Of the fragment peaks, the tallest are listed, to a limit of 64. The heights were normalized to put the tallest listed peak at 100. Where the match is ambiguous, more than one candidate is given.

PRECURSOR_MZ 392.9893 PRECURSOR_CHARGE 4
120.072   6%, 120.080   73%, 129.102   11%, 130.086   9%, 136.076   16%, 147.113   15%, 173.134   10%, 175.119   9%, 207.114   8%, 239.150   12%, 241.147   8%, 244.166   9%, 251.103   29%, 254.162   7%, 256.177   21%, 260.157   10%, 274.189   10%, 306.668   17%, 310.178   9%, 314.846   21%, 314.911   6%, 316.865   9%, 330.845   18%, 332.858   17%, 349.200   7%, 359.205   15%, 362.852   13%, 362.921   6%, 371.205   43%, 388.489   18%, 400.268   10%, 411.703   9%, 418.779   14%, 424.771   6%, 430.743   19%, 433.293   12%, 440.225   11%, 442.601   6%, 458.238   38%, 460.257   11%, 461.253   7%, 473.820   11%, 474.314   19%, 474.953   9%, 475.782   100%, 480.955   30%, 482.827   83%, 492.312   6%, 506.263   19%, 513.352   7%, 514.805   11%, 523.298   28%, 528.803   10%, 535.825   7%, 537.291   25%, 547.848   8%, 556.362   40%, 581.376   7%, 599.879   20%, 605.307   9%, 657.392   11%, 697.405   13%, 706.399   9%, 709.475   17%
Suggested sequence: RVDSFVRPVIRPK - firm, 99%
Modified residues: none; Formula: C71H121N23O17; Calculated monoisotopic mass: 1567.9311 Da; Precursor mass error: -1.9 ppm; Matched intensity: 50%; Bonds covered: 10 of 12
Marked peaks: b(2)-NH3++ = 120.08, y(1)-H2O = 129.10, y(1)-NH3 = 130.09, y(1) = 147.11, b(2)-NH3 = 239.15, y(2) = 244.17, internal-RP = 254.16, b(2) = 256.18, b(3) = 371.21, precursor-H2O++++ = 388.49, y(3) = 400.27, b(7)++ = 430.74, y(7)++ = 433.29, b(4)-H2O = 440.23, b(11)+++ = 442.60, b(4) = 458.24, y(8)-NH3++ = 474.31, b(12)+++ = 474.95, y(8)++ = 482.83, y(4) = 513.35, b(9)++ = 528.80, y(9)-NH3++ = 547.85, y(9)++ = 556.36, y(10)++ = 599.88, b(5) = 605.31, y(11)++ = 657.39, y(6) = 709.48

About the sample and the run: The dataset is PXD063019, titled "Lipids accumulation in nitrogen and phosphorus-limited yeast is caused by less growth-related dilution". Species in the dataset: Yarrowia lipolytica and Rhodotorula toruloides. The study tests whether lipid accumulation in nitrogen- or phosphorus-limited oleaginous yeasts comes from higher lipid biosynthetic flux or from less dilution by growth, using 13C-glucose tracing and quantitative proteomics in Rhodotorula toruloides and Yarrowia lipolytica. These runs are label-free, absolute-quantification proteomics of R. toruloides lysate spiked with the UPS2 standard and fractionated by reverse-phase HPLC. The sample: strain: IFO0880; material: cells; method: label-free data-dependent acquisition, Orbitrap Fusion Lumos. Protease for the digest: trypsin. Frag. method: HCD.